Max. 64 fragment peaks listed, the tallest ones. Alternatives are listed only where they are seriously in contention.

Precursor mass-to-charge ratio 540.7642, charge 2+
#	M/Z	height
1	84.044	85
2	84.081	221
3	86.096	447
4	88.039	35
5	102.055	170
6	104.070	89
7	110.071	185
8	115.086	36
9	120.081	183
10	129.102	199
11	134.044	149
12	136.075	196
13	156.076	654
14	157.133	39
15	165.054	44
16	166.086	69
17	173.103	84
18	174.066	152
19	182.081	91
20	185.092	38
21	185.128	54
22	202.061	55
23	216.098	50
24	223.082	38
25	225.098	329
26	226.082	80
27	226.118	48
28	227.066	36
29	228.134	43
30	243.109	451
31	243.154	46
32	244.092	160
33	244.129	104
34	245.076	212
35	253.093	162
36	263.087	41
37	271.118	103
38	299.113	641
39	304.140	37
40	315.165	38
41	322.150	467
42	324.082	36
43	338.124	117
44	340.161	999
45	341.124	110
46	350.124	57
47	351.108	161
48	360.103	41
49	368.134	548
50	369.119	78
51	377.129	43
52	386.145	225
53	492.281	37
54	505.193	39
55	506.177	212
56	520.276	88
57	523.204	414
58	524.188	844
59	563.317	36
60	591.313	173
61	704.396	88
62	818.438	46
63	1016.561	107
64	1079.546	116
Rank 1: KDYIALNED - tentative; KDYLALNED - tentative
Leucine and isoleucine cannot be told apart here.
Observed mass: 1079.514 Da
Peak assignments under the best match:
* 134.044 = y1 +D
* 263.087 = y2 +E
* 377.129 = y3 +N
* 244.129 = b2 +KD
* 520.276 = b4 +YI
* 591.313 = b5 +A
* 704.396 = b6 +L
* 818.438 = b7 +N
* 245.076 = y2-H2O
* 360.103 = y3-NH3
* 226.118 = b2-H2O
* 492.281 = a4
* 563.317 = a5
* 84.044 = imm. E-H2O
* 84.081 = imm. K-NH3
* 86.096 = imm. L/I
* 88.039 = imm. D
* 102.055 = imm. E
* 136.075 = imm. Y

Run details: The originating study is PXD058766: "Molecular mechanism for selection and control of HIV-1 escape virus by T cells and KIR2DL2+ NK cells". The study covers Homo sapiens and Human immunodeficiency virus 1. Experimental condition: strain: CD4.221-C*12:02; material: B lymphoblastoid cells; treatment: HIV-1 NL4-3 infection; genotype: virus wild type; time: 3 days post infection; extract: HLA class I peptides (W6/32 immunoprecipitation); fraction: odd fraction pool. No protease was added before measurement. Data were collected on Q Exactive HF.